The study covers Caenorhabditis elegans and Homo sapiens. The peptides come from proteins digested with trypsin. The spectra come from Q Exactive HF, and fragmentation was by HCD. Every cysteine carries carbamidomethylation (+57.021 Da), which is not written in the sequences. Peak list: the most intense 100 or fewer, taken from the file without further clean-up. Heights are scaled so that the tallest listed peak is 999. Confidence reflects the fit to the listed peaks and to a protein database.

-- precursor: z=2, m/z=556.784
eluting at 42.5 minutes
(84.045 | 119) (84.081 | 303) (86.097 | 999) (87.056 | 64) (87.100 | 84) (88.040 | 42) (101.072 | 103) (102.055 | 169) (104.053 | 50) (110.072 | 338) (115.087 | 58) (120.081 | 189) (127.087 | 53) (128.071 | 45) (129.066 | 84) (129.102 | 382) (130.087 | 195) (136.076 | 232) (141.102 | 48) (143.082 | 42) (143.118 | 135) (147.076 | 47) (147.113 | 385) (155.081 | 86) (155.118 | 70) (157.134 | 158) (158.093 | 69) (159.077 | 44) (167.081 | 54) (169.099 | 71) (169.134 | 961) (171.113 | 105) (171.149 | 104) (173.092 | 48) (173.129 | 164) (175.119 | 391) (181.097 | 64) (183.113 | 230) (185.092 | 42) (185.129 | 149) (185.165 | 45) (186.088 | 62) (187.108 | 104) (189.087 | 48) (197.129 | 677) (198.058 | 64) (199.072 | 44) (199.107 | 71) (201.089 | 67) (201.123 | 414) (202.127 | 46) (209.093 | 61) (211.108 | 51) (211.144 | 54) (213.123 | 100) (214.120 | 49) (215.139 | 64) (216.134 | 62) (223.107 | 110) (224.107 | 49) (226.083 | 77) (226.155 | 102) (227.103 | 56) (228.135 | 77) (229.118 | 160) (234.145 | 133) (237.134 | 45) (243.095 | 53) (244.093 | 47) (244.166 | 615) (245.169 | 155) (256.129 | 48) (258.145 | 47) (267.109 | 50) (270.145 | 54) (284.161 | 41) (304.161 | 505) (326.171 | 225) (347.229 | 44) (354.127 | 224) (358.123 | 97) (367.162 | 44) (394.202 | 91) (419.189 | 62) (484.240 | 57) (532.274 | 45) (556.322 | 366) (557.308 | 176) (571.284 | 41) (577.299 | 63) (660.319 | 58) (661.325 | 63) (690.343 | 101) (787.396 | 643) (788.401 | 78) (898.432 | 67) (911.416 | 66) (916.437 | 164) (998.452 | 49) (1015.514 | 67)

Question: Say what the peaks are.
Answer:
- 84.05: immonium E-H2O
- 86.10: immonium L/I
- 87.10: immonium L/I+i
- 88.04: immonium D
- 102.06: immonium E
- 158.09: y1-NH3
- 169.13: a2
- 175.12: y1
- 197.13: b2
- 256.13: internal PGT
- 304.16: y2
- 326.17: b3
- 394.20: y7^2
- 419.19: y3
- 484.24: internal PGTID
- 532.27: y4
- 690.34: y6
- 787.40: y7
- 788.40: y7+i
- 898.43: y8-H2O
- 916.44: y8
- 1015.51: y9

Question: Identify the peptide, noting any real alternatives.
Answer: PVEPGTIDER
Certainty: 99%

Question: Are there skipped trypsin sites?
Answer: No.

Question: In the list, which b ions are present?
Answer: b2 and b3.

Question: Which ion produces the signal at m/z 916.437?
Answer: Assignment for m/z 916.437: y8, i.e. the last 8 residues (EPGTIDER), charge 1+.

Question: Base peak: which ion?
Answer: m/z: 86.097 | Ion: immonium L/I | Description: the immonium ion of leucine or isoleucine